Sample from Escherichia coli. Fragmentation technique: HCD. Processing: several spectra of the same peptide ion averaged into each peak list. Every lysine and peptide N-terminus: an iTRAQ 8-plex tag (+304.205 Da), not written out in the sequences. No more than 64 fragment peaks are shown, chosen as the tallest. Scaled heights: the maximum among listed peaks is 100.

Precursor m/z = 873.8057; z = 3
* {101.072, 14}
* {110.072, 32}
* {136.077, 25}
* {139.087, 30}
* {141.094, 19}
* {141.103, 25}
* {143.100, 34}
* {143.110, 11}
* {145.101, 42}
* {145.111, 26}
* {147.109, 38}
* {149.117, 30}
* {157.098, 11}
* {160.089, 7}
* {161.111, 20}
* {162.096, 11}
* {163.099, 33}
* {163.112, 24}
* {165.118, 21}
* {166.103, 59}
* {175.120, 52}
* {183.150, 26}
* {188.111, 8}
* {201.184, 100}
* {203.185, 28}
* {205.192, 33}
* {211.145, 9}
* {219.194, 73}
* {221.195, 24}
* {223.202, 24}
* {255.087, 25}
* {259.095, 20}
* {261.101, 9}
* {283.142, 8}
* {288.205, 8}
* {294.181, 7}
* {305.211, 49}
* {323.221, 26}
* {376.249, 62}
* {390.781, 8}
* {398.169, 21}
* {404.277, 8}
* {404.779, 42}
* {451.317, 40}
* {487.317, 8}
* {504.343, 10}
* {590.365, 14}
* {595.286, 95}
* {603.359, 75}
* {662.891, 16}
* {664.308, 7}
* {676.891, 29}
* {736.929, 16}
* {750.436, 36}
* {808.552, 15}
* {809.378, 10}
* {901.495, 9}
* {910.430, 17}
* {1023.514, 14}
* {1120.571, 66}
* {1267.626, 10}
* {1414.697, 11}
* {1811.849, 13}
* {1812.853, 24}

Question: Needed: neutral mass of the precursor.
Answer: 2618.395 Da, calculated as (m/z − 1.00728) × 3.

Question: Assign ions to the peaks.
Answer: y1 +R = 175.12, y4 +YQE = 595.29, y6 +VN(deam) = 809.38, y7 +T = 910.43, y8 +L = 1023.51, y9 +P = 1120.57, y10 +F = 1267.63, y11 +F = 1414.70, y15 = 1811.85, b1 +A = 376.25, b2 +K = 808.55, b2++ = 404.78, b6++ = 603.36, b7++ +F = 676.89, b8++ +F = 750.44, internal PGQ = 283.14, internal PGQD = 398.17, Imm-Q = 101.07, Imm-Y = 136.08, cleaved tag = 305.21, y15 isotope = 1812.85

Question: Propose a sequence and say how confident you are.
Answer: AKPGQDFFPLTVN(deam)YQER
How sure: near certain

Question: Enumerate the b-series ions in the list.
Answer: b1, b2, b6, b7 and b8.

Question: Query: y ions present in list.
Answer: y1, y4, y6, y7, y8, y9, y10, y11 and y15.

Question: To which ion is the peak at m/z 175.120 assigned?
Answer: m/z 175.120 is identified as y1, representing the last residue (R), charge 1+.

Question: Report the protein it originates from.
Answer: Polyribonucleotide nucleotidyltransferase (pnp, P05055), residues 50 to 66.